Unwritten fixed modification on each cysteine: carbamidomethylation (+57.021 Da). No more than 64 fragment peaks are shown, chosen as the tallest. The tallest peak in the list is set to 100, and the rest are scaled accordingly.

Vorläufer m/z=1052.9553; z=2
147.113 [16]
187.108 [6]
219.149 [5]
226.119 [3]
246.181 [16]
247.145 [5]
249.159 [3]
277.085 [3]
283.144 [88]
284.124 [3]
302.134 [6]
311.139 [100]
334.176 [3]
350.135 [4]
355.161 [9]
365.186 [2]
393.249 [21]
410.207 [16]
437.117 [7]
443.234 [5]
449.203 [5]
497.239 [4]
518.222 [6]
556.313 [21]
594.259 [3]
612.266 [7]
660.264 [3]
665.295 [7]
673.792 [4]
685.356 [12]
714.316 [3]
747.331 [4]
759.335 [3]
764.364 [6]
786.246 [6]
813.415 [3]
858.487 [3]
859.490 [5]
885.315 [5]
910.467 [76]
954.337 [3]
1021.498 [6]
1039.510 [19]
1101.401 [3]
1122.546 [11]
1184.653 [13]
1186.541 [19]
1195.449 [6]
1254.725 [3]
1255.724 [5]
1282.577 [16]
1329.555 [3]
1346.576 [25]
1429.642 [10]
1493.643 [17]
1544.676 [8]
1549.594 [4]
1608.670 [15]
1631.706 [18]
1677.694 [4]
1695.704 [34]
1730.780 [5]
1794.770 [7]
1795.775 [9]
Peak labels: 147.113 (y1 +K); 246.181 (y2 +V); 393.249 (y3 +F); 556.313 (y4 +Y); 685.356 (y5 +E); 813.415 (y6 +Q); 910.467 (y7 +P); 1039.510 (y8 +E); 1186.541 (y9 +M(+15.99)); 1346.576 (y10 +C); 673.792 (y10^2); 1493.643 (y11 +F); 747.331 (y11^2); 1608.670 (y12 +D); 1695.704 (y13 +S); 1794.770 (y14 +V); 311.139 (b2 +YF); 410.207 (b3 +V); 497.239 (b4 +S); 612.266 (b5 +D); 759.335 (b6 +F); 1195.449 (b9 +CM(+15.99)E); 1549.594 (b12 +PQE); 1021.498 (y8-H2O); 1122.546 (y9-CH4SO); 1282.577 (y10-CH4SO); 1329.555 (y10-NH3); 1429.642 (y11-CH4SO); 1544.676 (y12-CH4SO); 1631.706 (y13-CH4SO); 1677.694 (y13-H2O); 1730.780 (y14-CH4SO); 594.259 (b5-H2O); 283.144 (a2); 187.108 (internal-VS); 219.149 (internal-FV-CO); 226.119 (internal-PQ); 247.145 (internal-FV); 277.085 (internal-M(+15.99)E); 284.124 (internal-VSD-H2O); 302.134 (internal-VSD); 334.176 (internal-FVS); 350.135 (internal-SDF); 355.161 (internal-EPQ); 437.117 (internal-CM(+15.99)E); 449.203 (internal-FVSD); 518.222 (internal-PQEY); 665.295 (internal-PQEYF); 764.364 (internal-PQEYFV); 1795.775 (y14 iso1)
ID: YFVSDFCM(+15.99)EPQEYFVK, high
Formula: C98H133N19O29S2; Error: +0.1 ppm; Explained intensity: 92%; Cleavages seen: 14 of 15; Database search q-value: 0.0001; Protein match: Photosystem II extrinsic protein O (psbO, P10549); Protein positions: 67-82; Taxon: Synechocystis sp.

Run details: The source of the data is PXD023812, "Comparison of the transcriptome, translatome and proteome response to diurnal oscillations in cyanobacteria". Sample from Synechocystis sp. PCC 6803 substr. GT-I. The sample: strain: PCC 6803 substrain GT-I; material: cells; medium: BG-11; setting: turbidostat photobioreactor, artificial day-night light regime, 7% CO2. The proteins underwent trypsin digestion. Peptides were fragmented with HCD and the spectra were recorded on Q Exactive HF.